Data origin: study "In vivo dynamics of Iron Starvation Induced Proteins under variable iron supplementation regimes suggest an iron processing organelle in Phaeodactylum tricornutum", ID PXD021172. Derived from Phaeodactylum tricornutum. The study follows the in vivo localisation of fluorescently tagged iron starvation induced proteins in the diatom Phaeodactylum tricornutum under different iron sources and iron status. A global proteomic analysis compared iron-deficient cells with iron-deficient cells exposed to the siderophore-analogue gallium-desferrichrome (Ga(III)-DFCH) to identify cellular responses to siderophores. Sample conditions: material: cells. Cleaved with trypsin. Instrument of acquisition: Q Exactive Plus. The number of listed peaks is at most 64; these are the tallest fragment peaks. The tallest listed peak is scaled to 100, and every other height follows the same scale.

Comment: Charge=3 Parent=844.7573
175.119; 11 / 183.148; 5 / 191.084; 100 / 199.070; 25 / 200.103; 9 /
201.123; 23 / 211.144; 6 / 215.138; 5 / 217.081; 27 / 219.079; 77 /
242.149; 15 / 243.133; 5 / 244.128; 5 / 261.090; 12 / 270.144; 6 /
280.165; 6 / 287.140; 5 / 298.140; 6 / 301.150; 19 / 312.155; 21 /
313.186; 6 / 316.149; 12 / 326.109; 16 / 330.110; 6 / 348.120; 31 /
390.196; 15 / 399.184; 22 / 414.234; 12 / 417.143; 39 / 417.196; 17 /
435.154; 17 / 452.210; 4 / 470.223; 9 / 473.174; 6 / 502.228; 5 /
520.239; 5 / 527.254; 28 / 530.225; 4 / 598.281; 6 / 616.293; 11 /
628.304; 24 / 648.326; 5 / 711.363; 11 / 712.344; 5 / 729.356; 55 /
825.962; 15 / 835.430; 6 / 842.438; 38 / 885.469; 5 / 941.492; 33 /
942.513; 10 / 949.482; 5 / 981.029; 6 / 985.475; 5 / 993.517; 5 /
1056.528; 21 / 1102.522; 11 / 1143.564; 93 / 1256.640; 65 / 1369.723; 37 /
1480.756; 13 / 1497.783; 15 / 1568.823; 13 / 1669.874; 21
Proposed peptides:
#1 SMESISEVTAQLISDVITTHNEK - 99%
Modified residues: none
Elemental formula: C106H178N28O41S
Monoisotopic mass: 2531.2425 Da
Intensity explained: 80%
Bond coverage: 17 of 22
Observed mass: 2531.250 Da
Residues the ladder does not order: S1-M2, I5-S6, E7-V8, N21-K23
Labelled peaks: 191.084 is a2; 199.070 is int(ES-H2O); 200.103 is int(AQ); 201.123 is int(SI); 215.138 is int(IT); 217.081 is int(ES); 219.079 is b2; 242.149 is int(QL); 261.090 is int(ME); 298.140 is int(SEV-H2O); 301.150 is int(TAQ); 313.186 is int(AQL); 316.149 is int(SEV); 330.110 is b3-H2O; 348.120 is b3; 390.196 is y3; 414.234 is int(TAQL); 417.143 is b4-H2O; 417.196 is int(ESIS); 435.154 is b4; 527.254 is y4; 530.225 is b5-H2O; 628.304 is y5; 729.356 is y6; 835.430 is y15(2+); 842.438 is y7; 941.492 is y8; 949.482 is y17(2+); 1056.528 is y9; 1143.564 is y10; 1256.640 is y11; 1369.723 is y12; 1480.756 is y13-NH3; 1497.783 is y13; 1568.823 is y14; 1669.874 is y15